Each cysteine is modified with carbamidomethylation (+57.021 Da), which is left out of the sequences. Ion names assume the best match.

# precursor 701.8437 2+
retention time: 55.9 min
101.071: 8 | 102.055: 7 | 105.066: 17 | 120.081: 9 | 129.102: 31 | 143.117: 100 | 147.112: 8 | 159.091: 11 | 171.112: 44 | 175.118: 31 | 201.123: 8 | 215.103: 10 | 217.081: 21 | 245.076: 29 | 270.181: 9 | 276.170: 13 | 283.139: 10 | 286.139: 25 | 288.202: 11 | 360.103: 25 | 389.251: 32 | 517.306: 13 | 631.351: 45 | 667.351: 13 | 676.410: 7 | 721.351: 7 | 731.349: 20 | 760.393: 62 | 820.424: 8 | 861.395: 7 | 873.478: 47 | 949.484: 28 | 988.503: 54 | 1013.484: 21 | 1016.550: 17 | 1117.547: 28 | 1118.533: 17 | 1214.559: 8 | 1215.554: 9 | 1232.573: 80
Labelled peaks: 101.071 Q immonium | 102.055 E immonium | 143.117 a2 | 171.112 b2 | 175.118 y1 | 215.103 int VD | 217.081 int DE-CO | 245.076 int DE | 286.139 b3 | 288.202 y2 | 360.103 int DED | 389.251 y3 | 517.306 y4 | 631.351 y5 | 760.393 y6 | 873.478 y7 | 988.503 y8 | 1117.547 y9 | 1214.559 y10-H2O | 1215.554 y10-NH3 | 1232.573 y10
ID: AVDEDLENQTLR (0.99)
Calculated monoisotopic mass: 1401.6736 Da | Error: -0.5 ppm | Bond coverage: 10 of 11 | Source protein: Kinesin-associated protein 3 (Kifap3, P70188) | Species: Mus musculus | Neutral mass: 1401.673 Da | Stretches of unproven order: A1-V2

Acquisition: The analysed material came from Mus musculus. The protease here was trypsin. Instrument and fragmentation method: Q Exactive Plus, HCD.